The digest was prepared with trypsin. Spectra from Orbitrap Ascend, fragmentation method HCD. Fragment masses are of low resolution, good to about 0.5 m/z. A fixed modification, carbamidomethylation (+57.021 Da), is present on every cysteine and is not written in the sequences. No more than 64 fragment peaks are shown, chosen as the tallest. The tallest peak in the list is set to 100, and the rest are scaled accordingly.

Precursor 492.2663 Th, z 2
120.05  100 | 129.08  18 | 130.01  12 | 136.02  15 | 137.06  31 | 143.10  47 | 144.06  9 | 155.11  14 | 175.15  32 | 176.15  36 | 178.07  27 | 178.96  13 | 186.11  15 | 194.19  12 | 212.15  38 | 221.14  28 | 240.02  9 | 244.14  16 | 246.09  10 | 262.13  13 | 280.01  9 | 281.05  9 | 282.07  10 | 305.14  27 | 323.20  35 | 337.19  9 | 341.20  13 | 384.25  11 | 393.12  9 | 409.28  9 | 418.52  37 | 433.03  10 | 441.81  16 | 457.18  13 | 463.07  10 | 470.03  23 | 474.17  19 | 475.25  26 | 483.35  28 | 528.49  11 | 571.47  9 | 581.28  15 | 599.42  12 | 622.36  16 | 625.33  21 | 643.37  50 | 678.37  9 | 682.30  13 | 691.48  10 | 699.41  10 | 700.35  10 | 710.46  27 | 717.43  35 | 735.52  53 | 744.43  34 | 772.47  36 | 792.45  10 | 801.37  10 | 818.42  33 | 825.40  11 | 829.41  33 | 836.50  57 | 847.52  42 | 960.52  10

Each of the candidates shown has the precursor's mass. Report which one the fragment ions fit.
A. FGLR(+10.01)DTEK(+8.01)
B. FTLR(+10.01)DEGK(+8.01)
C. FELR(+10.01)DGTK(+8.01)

Chosen: B (FTLR(+10.01)DEGK(+8.01)). Matched b and y ions by option: 6 for A, 11 for B and 4 for C.

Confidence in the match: 99%
Fragment matches: {"y1": 155.11, "y2": 212.15, "y3": 341.20, "y5": 622.36, "y6": 735.52, "y7": 836.50, "b4": 528.49, "b5": 643.37, "b6": 772.47, "b7": 829.41, "y1-H2O": 137.06, "y2-H2O": 194.19, "y3-H2O": 323.20, "b5-H2O": 625.33, "a2": 221.14, "p-H2O(2+)": 483.35}